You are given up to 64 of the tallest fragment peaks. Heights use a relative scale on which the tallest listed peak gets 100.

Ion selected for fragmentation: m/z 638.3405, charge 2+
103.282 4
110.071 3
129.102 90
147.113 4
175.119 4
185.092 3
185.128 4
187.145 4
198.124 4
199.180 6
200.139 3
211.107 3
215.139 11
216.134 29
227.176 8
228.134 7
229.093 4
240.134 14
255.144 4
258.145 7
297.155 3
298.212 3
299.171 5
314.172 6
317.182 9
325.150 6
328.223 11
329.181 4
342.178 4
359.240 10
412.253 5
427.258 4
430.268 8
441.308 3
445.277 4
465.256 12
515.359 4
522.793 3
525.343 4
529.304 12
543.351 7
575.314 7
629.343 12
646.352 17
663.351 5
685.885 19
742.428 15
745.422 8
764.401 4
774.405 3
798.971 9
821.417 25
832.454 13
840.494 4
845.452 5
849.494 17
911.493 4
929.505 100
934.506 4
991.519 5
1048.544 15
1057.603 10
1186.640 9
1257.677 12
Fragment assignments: 129.10 y1-H2O, 147.11 y1, 200.14 a2, 211.11 b2-NH3, 228.13 b2, 258.15 y2-NH3, 325.15 b4-NH3, 342.18 b4, 445.28 y4, 629.34 prec-H2O²⁺, 663.35 y6, 764.40 y7, 821.42 y8, 934.51 y9, 991.52 y10, 1048.54 y11
Proposed sequence: LNGGLGTSMGLQK
Confidence: 99%
PTMs: none | Chemical formula: C53H94N16O18S | Monoisotopic mass: 1274.6653 Da | Error: +0.9 ppm | Intensity explained: 30% | Protein match: UTP--glucose-1-phosphate uridylyltransferase (Amuc_1741, B2UMK3) | Neutral mass: 1274.666 Da | Order not shown by the fragments: L1-N2, S8-M9, G10-Q12
Further peaks fit a co-eluting peptide: SKTLIIAEKPSVATDLAR, 3+, precursor 638.37. Ions: 175.12 y1, 216.13 b2, 317.18 b3, 359.24 y3, 430.27 b4, 543.35 b5, 575.31 y5, 646.35 y6, 745.42 y7, 832.45 y8, 929.51 y9, 1057.60 y10, 1186.64 y11, 1257.68 y12

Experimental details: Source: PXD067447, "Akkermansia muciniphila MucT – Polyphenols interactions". Taxon: Akkermansia muciniphila ATCC BAA-835. Recorded for this sample: strain: MucT (ATCC BAA-835); material: cells; medium: basal medium; treatment: vehicle control; time: 12 h. Digestion protease: trypsin. Instrument: Orbitrap Exploris 480; fragmentation: HCD.